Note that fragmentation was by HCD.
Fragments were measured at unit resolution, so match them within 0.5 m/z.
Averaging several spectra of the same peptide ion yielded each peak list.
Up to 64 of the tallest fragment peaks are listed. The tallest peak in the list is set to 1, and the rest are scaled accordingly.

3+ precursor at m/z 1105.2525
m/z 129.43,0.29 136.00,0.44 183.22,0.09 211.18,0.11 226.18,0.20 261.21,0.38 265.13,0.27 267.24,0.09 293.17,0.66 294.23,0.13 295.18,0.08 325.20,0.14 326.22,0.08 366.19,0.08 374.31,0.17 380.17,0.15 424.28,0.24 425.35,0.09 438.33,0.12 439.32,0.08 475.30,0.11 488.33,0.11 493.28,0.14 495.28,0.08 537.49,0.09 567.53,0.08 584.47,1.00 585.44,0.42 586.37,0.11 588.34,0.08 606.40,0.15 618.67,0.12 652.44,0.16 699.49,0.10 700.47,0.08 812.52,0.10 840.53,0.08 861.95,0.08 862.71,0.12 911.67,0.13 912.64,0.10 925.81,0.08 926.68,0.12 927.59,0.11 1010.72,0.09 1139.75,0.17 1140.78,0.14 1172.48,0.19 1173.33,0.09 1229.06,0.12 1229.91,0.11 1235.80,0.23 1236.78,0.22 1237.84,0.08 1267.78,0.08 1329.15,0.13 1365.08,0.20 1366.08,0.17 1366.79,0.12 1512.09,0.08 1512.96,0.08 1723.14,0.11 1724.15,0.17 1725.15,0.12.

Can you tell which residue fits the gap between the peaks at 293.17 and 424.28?
Spacing 131.11 -> methionine (M), residue mass 131.04.

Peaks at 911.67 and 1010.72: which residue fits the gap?
A difference of 99.05 is observed; it matches valine (V), residue mass 99.07.

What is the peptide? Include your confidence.
YEMYASLLSEYLKPDFKPQVIVDPLINK [confident, 99%]

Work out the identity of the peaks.
136.00: immonium Y | 261.21: y2 | 265.13: a2 | 293.17: b2 | 374.31: y3 | 424.28: b3 | 425.35: b3+i | 567.53: y5-NH3 | 584.47: y5 | 585.44: y5+i | 618.67: y11^2 | 699.49: y6 | 861.95: y15^2 | 911.67: y8 | 912.64: y8+i | 1010.72: y9 | 1172.48: y20^2 | 1229.06: y21^2 | 1235.80: y11 | 1236.78: y11+i | 1329.15: y23^2 | 1723.14: y15

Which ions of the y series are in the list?
y2, y3, y5, y6, y8, y9, y11, y15, y20, y21 and y23.

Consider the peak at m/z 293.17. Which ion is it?
At m/z 293.17: b2, corresponding to the first 2 residues (YE), charge 1+.